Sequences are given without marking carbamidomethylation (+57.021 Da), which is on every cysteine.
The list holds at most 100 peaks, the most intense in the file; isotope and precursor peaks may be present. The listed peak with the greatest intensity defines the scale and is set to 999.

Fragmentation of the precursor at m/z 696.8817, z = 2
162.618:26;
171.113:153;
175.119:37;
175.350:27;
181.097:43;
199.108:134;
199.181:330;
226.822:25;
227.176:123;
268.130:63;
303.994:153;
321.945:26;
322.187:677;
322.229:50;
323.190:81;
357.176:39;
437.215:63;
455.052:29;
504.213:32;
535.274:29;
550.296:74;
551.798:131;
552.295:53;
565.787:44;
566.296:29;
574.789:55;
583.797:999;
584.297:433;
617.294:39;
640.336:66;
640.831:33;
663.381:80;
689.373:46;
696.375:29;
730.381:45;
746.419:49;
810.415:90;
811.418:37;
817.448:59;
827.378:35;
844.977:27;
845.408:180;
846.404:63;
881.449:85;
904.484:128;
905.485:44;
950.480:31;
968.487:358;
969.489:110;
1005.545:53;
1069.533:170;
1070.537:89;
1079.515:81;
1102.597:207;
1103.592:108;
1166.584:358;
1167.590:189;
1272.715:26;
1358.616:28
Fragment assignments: internal PT-28 171.113, y1 175.119, internal PT-18 181.097, internal PT 199.108, a2 199.181, b2 227.176, y2 322.187, y2 iso1 323.190, internal PTSA 357.176, y3 437.215, internal PTSAM[+15.9949] 504.213, y9^2 535.274, y4 550.296, y10-64^2 551.798, y10-64^2 iso1 552.295, y10-18^2 574.789, y10^2 583.797, y10^2 iso1 584.297, internal PTSAM[+15.9949]I 617.294, y11^2 640.336, y5 663.381, b7 730.381, y6-64 746.419, y6 810.415, y6 iso1 811.418, y7 881.449, y8-64 904.484, y8-64 iso1 905.485, y8-18 950.480, y8 968.487, y8 iso1 969.489, y9 1069.533, y9 iso1 1070.537, y10 1166.584, y10 iso1 1167.590
Shortlist:
1) ILPTSAM[+15.9949]ILDFR - 0.99
Modifications: oxidation on M7; Backbone bonds with an ion: 11 of 11; Protein's organism: Danio rerio; Order not shown by the fragments: none

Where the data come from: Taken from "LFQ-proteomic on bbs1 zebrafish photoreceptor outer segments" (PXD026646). Sampled organism(s): Danio rerio. Sample details: material: photoreceptor outer segments (retina); genotype: bbs1 knockout; time: adult, 5 months; extract: sucrose gradient enriched outer segments. Digestion was done with trypsin. Fragmentation by HCD; spectra measured on Q Exactive HF.